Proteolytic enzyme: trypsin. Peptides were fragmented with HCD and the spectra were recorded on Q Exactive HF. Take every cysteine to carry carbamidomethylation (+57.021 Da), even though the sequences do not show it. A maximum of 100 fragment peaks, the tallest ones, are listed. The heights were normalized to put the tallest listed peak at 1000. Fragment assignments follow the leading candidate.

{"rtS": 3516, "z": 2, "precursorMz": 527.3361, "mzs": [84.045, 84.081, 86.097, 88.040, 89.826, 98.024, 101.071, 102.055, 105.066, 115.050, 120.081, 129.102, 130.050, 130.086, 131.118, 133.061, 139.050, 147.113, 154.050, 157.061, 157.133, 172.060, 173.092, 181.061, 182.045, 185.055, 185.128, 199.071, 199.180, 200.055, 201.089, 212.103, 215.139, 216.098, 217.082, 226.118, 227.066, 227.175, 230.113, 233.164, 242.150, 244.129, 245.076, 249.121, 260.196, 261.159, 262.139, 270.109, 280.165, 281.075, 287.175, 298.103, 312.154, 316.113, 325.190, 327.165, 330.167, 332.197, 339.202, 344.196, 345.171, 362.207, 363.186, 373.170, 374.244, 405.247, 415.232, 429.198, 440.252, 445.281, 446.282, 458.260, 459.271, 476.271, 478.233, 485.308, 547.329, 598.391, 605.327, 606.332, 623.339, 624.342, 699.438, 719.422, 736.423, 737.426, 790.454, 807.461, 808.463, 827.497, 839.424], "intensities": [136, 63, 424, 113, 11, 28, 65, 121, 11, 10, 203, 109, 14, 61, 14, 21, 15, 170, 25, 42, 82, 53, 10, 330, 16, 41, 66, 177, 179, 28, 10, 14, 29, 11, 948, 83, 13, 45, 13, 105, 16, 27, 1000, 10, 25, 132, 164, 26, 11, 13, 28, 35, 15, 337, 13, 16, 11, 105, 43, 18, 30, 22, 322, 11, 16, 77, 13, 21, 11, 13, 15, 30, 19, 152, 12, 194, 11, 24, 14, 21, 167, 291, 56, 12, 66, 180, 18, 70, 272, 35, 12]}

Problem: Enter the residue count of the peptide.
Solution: Residues: 9.

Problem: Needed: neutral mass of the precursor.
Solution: 1052.658 Da = 2 × (m/z − 1.00728).

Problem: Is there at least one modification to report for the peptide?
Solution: The answer is no.

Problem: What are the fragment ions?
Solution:
147.113,y1 +K
260.196,y2 +I
485.308,y4 +PQ
598.391,y5 +L
699.438,y6 +T
827.497,y7 +Q
227.175,b2 +LL
129.102,y1-H2O
130.086,y1-NH3
405.247,y7-H2O²⁺
199.180,a2
84.045,immonium Q-NH3
84.081,immonium K-NH3
86.097,immonium L/I
101.071,immonium Q

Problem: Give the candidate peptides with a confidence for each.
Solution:
  LLQTLPQIK [0.99]
Further peaks fit a co-eluting peptide: DEALFLTDK (2+), giving b2 245.076, y2 262.139, b3 316.113, y3 363.186, b4 429.198, y4 476.271, y5 623.339, y6 736.423, y7 807.461